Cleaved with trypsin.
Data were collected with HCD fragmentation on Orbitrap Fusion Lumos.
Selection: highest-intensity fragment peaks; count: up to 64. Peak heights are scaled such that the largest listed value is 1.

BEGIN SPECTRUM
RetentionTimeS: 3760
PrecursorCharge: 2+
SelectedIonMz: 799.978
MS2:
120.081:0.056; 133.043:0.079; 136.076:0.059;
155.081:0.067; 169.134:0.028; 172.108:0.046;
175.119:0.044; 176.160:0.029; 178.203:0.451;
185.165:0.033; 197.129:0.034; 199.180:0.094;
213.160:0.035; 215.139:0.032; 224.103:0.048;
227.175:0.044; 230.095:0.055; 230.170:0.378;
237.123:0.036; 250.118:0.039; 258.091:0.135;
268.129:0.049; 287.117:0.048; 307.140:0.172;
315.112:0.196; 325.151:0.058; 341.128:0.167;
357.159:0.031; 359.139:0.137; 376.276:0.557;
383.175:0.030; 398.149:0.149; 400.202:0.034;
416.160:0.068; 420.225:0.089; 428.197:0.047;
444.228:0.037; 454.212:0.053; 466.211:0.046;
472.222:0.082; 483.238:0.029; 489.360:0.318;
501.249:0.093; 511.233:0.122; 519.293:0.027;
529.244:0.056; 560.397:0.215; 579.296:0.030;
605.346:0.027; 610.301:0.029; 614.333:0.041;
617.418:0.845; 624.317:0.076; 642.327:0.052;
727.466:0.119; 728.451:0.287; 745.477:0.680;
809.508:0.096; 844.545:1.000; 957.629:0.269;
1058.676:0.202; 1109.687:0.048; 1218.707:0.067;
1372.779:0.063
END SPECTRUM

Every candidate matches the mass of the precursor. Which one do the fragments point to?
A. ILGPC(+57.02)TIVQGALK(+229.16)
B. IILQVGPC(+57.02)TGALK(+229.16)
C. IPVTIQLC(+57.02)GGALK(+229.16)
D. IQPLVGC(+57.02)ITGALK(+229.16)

A, namely ILGPC(+57.02)TIVQGALK(+229.16). The b and y ions that match come to 12 for A, 6 for B, 4 for C and 4 for D.

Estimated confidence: 0.99
Fragment assignments:
m/z 133.043: Imm-C(cam)
m/z 155.081: int GP
m/z 185.165: int IV-CO
m/z 197.129: int TI-H2O
m/z 199.180: a2
m/z 213.160: int IV
m/z 215.139: int TI
m/z 227.175: b2
m/z 230.095: int PC(+57.02)-CO
m/z 230.170: cleaved tag
m/z 258.091: int PC(+57.02)
m/z 315.112: int GPC(+57.02)
m/z 341.128: int PC(+57.02)T-H2O
m/z 359.139: int PC(+57.02)T
m/z 376.276: y1
m/z 416.160: int GPC(+57.02)T
m/z 428.197: int LGPC(+57.02)
m/z 472.222: int PC(+57.02)TI
m/z 489.360: y2
m/z 560.397: y3
m/z 614.333: a6
m/z 617.418: y4
m/z 624.317: b6-H2O
m/z 642.327: b6
m/z 728.451: y5-NH3
m/z 745.477: y5
m/z 844.545: y6
m/z 957.629: y7
m/z 1058.676: y8
m/z 1218.707: y9
m/z 1372.779: y11